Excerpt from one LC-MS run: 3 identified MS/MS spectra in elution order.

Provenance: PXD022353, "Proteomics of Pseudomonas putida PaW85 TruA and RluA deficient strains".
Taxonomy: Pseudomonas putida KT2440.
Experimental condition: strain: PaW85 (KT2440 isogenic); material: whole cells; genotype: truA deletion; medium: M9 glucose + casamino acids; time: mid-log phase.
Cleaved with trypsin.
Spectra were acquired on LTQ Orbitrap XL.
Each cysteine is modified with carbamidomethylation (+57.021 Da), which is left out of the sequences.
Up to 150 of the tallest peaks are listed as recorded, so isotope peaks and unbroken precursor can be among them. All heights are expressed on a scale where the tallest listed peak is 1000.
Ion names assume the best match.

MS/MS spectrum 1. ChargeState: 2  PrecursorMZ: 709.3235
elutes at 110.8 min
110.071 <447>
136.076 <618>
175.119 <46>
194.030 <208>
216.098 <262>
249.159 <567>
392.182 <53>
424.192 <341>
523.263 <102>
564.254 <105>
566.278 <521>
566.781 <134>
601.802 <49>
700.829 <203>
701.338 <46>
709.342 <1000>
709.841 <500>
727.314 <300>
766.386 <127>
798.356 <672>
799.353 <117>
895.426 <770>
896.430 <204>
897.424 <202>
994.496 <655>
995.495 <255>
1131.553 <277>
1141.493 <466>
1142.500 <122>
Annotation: 798.36 -> y7, 136.08 -> immonium Y, 249.16 -> a2, 1141.49 -> y10, 727.31 -> y6, 1142.50 -> y10 isotope, 799.35 -> y7 isotope, 564.25 -> y5, 392.18 -> b3, 175.12 -> y1
Putative IDs:
#1 YLDEVAYACASR [0.99]
Molecular formula: C61H92N16O21S
Theoretical neutral mass: 1416.6344 Da
Precursor mass error: -1.4 ppm
Share of listed intensity explained: 33%
Bonds covered: 6 of 11
Species: Pseudomonas putida
Measured neutral mass: 1416.632 Da

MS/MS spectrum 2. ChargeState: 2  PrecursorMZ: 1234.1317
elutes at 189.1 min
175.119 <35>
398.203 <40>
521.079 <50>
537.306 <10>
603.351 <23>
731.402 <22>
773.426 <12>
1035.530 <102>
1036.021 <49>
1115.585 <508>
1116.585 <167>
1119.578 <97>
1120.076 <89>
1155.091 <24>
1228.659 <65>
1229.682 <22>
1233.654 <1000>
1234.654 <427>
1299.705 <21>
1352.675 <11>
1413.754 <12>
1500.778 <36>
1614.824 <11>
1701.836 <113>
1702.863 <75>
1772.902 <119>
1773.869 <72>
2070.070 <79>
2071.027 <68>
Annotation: 1115.59 -> y9, 1116.59 -> y9 isotope, 1772.90 -> y16, 1701.84 -> y15, 1035.53 -> y19++, 1119.58 -> y21++, 1120.08 -> y21++ isotope, 2070.07 -> y19, 1228.66 -> y10, 398.20 -> b5, 1500.78 -> y13, 175.12 -> y1, 1155.09 -> y22++, 603.35 -> y5, 731.40 -> y6, 1299.71 -> y11, 1413.75 -> y12, 1352.68 -> b15, 1614.82 -> y14, 537.31 -> int. PAPSIA
Putative IDs:
#1 SAAPAPSIASNSNALPTWQSDLLR [0.99]
Molecular formula: C107H171N31O36
Theoretical neutral mass: 2466.2503 Da
Precursor mass error: -0.6 ppm
Share of listed intensity explained: 47%
Bonds covered: 14 of 23
Species: Pseudomonas putida
Measured neutral mass: 2466.249 Da

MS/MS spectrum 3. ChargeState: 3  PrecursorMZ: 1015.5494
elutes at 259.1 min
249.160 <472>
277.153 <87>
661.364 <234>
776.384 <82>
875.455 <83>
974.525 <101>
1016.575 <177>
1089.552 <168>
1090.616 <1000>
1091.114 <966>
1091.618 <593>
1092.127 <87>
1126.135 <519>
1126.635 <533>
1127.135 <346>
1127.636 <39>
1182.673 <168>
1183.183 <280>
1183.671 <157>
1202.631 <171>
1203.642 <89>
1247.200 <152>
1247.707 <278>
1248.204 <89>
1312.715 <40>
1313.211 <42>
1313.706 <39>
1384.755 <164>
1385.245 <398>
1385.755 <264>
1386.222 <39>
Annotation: 1090.62 -> y20++, 1091.11 -> y20++ isotope, 1091.62 -> y20++ 2nd isotope, 1126.64 -> y21++ isotope, 1126.14 -> y21++, 249.16 -> a2, 1385.25 -> y26++ isotope, 1127.14 -> y21++ 2nd isotope, 1183.18 -> y22++ isotope, 1247.71 -> y23++ isotope, 1385.76 -> y26++ 2nd isotope, 661.36 -> y6, 1202.63 -> y11, 1182.67 -> y22++, 1089.55 -> y10, 1384.76 -> y26++, 1247.20 -> y23++, 974.53 -> y9, 1203.64 -> y11 isotope, 1248.20 -> y23++ 2nd isotope, 1092.13 -> y20++ 3rd isotope, 277.15 -> b2, 875.46 -> y8, 776.38 -> y7, 1313.21 -> y24++ isotope, 1312.72 -> y24++, 1127.64 -> y21++ 3rd isotope, 1313.71 -> y24++ 2nd isotope
Putative IDs:
#1 LYGSMELAPLINLADKIIDVVDTGNTLR [0.90]
Molecular formula: C135H226N34O43S
Theoretical neutral mass: 3043.6264 Da
Precursor mass error: -0.0 ppm
Share of listed intensity explained: 95%
Bonds covered: 12 of 27
Species: Pseudomonas putida
Measured neutral mass: 3043.626 Da